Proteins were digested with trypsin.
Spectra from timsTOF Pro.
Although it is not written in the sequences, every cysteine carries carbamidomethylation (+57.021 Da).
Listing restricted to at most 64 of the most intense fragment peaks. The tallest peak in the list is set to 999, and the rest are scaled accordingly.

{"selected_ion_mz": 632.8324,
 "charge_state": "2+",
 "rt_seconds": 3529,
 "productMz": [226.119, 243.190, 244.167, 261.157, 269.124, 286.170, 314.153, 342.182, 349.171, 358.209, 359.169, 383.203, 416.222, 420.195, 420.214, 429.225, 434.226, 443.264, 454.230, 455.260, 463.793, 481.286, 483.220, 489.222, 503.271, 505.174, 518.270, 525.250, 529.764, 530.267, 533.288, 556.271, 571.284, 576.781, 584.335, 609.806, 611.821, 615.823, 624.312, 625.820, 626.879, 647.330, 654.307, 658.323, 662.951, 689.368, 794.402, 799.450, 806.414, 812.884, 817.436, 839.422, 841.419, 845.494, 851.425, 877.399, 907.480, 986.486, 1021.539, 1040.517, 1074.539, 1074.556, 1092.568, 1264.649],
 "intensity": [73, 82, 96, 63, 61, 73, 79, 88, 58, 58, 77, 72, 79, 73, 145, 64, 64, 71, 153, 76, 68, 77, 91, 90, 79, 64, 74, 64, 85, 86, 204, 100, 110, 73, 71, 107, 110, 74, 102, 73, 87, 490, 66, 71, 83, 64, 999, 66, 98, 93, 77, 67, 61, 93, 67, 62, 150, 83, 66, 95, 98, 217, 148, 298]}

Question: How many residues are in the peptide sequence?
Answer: 12 amino acid residues.

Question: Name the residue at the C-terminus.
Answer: K, lysine.

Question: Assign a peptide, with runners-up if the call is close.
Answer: ATANLFNLDASK
Estimated confidence: 0.99

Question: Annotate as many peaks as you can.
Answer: 226.119 b3-H2O, 420.214 y4, 454.230 b5-NH3, 533.288 y5, 624.312 p-NH3++, 647.330 y6, 794.402 y7, 907.480 y8, 1021.539 y9, 1074.556 y10-H2O, 1092.568 y10, 1264.649 p

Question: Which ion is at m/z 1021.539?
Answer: The ion observed at m/z 1021.539 is y9. It represents the last 9 residues (NLFNLDASK), charge 1+.

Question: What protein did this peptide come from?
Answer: Type IX secretion system membrane protein, PorP/SprF family (SAMN05444388_101268, A0A1M5G651), residues 118 to 129.

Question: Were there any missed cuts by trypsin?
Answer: None present.

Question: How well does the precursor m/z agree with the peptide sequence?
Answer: The calculated m/z comes out at 632.8302, for an error of +3.4 ppm.